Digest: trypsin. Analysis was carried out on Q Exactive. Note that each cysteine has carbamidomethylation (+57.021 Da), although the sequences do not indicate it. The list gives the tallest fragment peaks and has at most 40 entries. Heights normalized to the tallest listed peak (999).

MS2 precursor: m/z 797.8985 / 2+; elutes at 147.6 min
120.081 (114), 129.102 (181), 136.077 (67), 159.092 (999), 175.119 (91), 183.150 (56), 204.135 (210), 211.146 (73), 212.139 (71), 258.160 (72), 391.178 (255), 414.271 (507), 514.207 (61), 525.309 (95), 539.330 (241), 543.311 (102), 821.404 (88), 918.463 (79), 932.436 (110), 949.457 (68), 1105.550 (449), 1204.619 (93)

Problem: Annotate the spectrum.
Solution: y2 +GK (204.135); y4 +PL (414.271); y5 +E (543.311); y7 +YD (821.404); y8 +Q (949.457); y10 +GV (1105.550); y11 +V (1204.619); b3 +GFW (391.178); y1-18 (129.102); y5-18 (525.309); y8-17 (932.436); internal PL-28 (183.150); internal PL (211.146); imm. F (120.081); imm. Y (136.077); imm. W (159.092)

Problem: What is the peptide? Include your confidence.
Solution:
  GFWVGVQYDEPLGK [99%]